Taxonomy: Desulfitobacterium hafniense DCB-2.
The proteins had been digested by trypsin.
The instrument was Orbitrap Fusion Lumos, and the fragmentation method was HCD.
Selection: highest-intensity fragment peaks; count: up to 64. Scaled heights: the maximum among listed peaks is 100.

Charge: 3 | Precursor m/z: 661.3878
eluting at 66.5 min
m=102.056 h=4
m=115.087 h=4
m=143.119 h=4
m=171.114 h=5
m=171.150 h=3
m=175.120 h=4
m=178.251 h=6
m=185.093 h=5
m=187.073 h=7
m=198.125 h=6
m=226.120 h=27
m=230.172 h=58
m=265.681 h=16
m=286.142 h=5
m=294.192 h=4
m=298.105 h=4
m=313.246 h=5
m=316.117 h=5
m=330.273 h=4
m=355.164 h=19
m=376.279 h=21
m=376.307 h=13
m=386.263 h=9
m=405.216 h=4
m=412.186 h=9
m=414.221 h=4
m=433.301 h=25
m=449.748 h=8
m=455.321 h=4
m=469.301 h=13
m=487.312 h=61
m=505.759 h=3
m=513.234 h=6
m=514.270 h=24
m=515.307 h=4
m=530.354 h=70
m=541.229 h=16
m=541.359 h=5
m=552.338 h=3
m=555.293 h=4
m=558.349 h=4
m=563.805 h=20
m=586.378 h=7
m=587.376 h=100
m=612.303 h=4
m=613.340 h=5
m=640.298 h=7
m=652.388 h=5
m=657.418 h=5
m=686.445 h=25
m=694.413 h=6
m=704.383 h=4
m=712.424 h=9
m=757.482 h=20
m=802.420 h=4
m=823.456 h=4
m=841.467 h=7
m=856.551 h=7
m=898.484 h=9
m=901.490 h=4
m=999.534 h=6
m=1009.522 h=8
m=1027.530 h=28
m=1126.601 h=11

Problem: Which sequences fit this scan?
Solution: EK(tmt)PQEGEVVAVGPGK(tmt)
ID confidence: secure
Could also be: none found

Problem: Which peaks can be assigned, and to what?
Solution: 102.06 a1 | 143.12 int VA-28 | 171.11 int VA | 187.07 int EG | 198.13 int PQ-28 | 226.12 int PQ | 230.17 intact tag | 265.68 y3^2 | 286.14 int GEV | 294.19 y4^2 | 298.11 int EGE-18 | 316.12 int EGE | 355.16 int PQE | 376.28 y1 | 412.19 int PQEG | 433.30 y2 | 449.75 b6^2 | 455.32 int K(tmt)P | 469.30 b2-18 | 487.31 b2 | 505.76 b7-17^2 | 514.27 b7^2 | 530.35 y3 | 541.23 int PQEGE | 555.29 b8-17^2 | 563.81 b8^2 | 587.38 y4 | 613.34 b9^2 | 640.30 int PQEGEV | 686.45 y5 | 694.41 b4-18 | 712.42 b4 | 757.48 y6 | 823.46 b5-18 | 841.47 b5 | 856.55 y7 | 898.48 b6 | 999.53 a7 | 1009.52 b7-18 | 1027.53 b7 | 1126.60 b8